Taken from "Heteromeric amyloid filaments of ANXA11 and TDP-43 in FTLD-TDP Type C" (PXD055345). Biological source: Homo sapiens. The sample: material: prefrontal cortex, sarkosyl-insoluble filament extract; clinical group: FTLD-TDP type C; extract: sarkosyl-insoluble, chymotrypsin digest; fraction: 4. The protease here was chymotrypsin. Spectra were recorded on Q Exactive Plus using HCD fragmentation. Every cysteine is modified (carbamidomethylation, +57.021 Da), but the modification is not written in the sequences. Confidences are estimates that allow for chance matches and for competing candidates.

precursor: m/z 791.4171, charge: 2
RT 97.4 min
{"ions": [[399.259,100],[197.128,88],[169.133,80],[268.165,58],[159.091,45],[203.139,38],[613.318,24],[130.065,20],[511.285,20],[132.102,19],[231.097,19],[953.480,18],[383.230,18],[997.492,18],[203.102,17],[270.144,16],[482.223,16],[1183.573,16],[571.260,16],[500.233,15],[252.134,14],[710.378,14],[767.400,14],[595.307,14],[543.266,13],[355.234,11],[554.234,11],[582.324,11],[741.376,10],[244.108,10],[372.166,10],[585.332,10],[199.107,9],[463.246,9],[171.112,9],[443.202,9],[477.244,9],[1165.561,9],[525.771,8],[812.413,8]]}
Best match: TEPTAIQAQGWPVAL, very strong
Modifications: none
Formula: C72H112N18O22
Mass error: -0.1 ppm
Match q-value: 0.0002
Protein's organism: Homo sapiens
Neutral mass: 1580.820 Da
Residues the ladder does not order: T1-E2, P3-A5, Q9-G10, P12-V13
Labelled peaks:
y1: 132.102
imm W: 159.091
internal-PV-CO: 169.133
internal-VA: 171.112
internal-PV: 197.128
internal-PT: 199.107
a2: 203.102
y2: 203.139
b2: 231.097
internal-GW: 244.108
internal-PTA-H2O: 252.134
internal-PVA: 268.165
internal-PTA: 270.144
internal-QGW: 372.166
internal-PTAI: 383.230
y4: 399.259
internal-AQGW: 443.202
b5-H2O: 482.223
b5: 500.233
internal-PTAIQ: 511.285
internal-PTAIQA: 582.324
y5: 585.332
b6-H2O: 595.307
b6: 613.318
b7: 741.376
b8: 812.413
b10: 997.492
b11-H2O: 1165.561
b11: 1183.573